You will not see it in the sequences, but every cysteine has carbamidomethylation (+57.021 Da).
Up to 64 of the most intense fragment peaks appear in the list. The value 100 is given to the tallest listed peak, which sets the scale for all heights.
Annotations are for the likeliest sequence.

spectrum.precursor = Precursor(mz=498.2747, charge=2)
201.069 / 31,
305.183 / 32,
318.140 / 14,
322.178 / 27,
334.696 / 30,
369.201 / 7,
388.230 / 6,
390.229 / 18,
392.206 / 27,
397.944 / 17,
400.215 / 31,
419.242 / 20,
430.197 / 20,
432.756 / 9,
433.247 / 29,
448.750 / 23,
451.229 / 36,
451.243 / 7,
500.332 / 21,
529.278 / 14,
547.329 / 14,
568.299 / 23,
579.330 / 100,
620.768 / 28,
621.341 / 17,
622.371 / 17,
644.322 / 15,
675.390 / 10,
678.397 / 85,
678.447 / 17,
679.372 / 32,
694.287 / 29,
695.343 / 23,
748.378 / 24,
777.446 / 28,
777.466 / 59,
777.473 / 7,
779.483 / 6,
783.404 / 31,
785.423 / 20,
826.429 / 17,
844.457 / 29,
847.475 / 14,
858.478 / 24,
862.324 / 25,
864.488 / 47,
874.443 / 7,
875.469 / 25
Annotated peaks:
y(3) +EFR	451.229
y(4) +K	579.330
y(5) +V	678.397
y(6) +V	777.466
y(7) +S	864.488
y(7) 2+	432.756
y(7)-NH3	847.475
b(2)-H2O	201.069
Candidates:
#1 MSVVKEFR	strong
Modified residues: none | Formula: C44H74N12O12S | Calculated mass: 994.5270 Da | Precursor error: +7.9 ppm | Share of listed intensity explained: 32% | Bonds covered: 5 of 7 | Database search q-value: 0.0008 | From protein: Large-conductance mechanosensitive channel (mscL, B8H6A4) | Location: 1-8 | Order taken from the database: E6-R8

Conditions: The sample under study is from Caulobacter vibrioides NA1000. Sample conditions: strain: NA1000; material: whole cells. Protease for the digest: trypsin. Spectra from timsTOF Pro.